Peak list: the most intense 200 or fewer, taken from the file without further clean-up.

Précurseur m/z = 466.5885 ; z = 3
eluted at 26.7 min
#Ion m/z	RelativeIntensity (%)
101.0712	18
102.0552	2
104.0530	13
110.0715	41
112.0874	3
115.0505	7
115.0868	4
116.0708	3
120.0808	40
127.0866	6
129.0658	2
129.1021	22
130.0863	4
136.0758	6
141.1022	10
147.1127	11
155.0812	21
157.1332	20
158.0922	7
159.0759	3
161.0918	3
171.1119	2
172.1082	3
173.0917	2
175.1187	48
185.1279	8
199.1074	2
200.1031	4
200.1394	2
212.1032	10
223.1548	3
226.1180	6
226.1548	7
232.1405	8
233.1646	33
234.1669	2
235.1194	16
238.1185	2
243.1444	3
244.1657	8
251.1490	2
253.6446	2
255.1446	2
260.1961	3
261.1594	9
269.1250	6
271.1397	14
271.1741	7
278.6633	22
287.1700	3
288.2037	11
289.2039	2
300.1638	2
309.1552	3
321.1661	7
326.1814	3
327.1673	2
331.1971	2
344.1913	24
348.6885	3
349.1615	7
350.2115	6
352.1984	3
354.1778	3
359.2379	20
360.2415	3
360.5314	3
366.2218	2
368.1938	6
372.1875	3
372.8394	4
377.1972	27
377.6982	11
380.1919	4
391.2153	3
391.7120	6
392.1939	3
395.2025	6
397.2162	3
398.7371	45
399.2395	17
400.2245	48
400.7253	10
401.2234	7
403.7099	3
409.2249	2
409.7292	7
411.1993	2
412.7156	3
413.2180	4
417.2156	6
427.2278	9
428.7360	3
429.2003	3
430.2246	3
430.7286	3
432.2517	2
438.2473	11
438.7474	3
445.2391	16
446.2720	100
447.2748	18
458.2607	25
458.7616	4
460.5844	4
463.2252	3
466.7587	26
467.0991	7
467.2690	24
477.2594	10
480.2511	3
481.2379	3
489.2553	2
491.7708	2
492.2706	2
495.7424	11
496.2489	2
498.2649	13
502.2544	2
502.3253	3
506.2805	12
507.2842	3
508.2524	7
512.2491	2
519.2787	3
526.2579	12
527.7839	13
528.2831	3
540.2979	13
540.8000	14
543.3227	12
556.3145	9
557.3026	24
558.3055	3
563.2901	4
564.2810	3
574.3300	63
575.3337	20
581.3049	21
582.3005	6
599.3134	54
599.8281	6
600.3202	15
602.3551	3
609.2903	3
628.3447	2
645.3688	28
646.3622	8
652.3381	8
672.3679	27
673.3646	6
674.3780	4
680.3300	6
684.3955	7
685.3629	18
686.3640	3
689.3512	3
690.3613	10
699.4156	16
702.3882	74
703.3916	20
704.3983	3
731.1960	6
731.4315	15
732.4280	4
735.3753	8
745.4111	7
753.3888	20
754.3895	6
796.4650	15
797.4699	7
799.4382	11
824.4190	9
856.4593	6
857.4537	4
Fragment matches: [(101.0712, "imm(Q)"), (112.0874, "imm(R-NH3)"), (127.0866, "internal-PG-CO"), (129.0658, "internal-GA"), (155.0812, "internal-PG"), (157.1332, "internal-AL-CO"), (158.0922, "y1-NH3"), (159.0759, "internal-SA"), (171.1119, "internal-TP-CO"), (172.1082, "internal-AQ-CO"), (175.1187, "y1"), (185.1279, "internal-AL"), (199.1074, "internal-TP"), (200.1031, "internal-AQ"), (212.1032, "internal-GPG"), (226.1180, "internal-PGA"), (271.1741, "y2-NH3"), (278.6633, "y5-H2O++"), (288.2037, "y2"), (289.2039, "y2 iso1"), (300.1638, "b5++"), (309.1552, "internal-PGPG"), (326.1814, "b2-H2O"), (327.1673, "b2-NH3"), (344.1913, "b2"), (348.6885, "b6++"), (354.1778, "internal-PGAQ"), (359.2379, "y3"), (360.2415, "y3 iso1"), (368.1938, "b7-H2O++"), (377.1972, "b7++"), (377.6982, "b7++ iso1"), (380.1919, "internal-PGPGA"), (391.2153, "y8-H2O++"), (391.7120, "y8-NH3++"), (400.2245, "y8++"), (400.7253, "y8++ iso1"), (401.2234, "y8++ iso2"), (403.7099, "b8-H2O++"), (412.7156, "b8++"), (427.2278, "b3-H2O"), (428.7360, "y9++"), (445.2391, "b3"), (446.2720, "y4"), (447.2748, "y4 iso1"), (460.5844, "precursor-H2O+++"), (477.2594, "y10++"), (498.2649, "internal-K[+114.0429]TPG"), (508.2524, "internal-PGPGAQ"), (512.2491, "internal-PGAQSA"), (519.2787, "y11-NH3++"), (527.7839, "y11++"), (528.2831, "y11++ iso1"), (556.3145, "y5-H2O"), (557.3026, "y5-NH3"), (558.3055, "y5-NH3 iso1"), (574.3300, "y5"), (575.3337, "y5 iso1"), (581.3049, "b5-H2O"), (599.3134, "b5"), (600.3202, "b5 iso1"), (628.3447, "y6-NH3"), (645.3688, "y6"), (685.3629, "y7-NH3"), (686.3640, "y7-NH3 iso1"), (702.3882, "y7"), (703.3916, "y7 iso1"), (704.3983, "y7 iso2"), (735.3753, "b7-H2O"), (753.3888, "b7"), (754.3895, "b7 iso1"), (799.4382, "y8"), (824.4190, "b8"), (856.4593, "y9")]
Potential peptides:
1) TK[+114.0429]TPGPGAQSALR, probability 0.99
Mods: a diglycine remnant of ubiquitin on K2; Molecular formula: C58H100N20O20; Theoretical neutral mass: 1396.7423 Da; Bonds covered: 11 of 12; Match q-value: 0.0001; Measured neutral mass: 1396.744 Da; Residues whose order the peaks leave open: T1-K2

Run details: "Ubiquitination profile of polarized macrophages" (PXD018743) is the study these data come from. Sample species: Mus musculus. The study profiles protein ubiquitination in mouse macrophages polarized by different stimuli. Macrophages treated with PBS (control), LPS (pro-inflammatory) or IL-4 (alternative stimulation) were subjected to ubiquitin-remnant (K-ε-GG) peptide enrichment and label-free LC-MS/MS, one run per condition. Conditions of this sample: material: macrophages; treatment: lipopolysaccharide; extract: K-ε-GG ubiquitin remnant peptide enrichment. Proteins were cut into peptides with trypsin. The mass spectrometer used was Q Exactive, with HCD as the fragmentation method.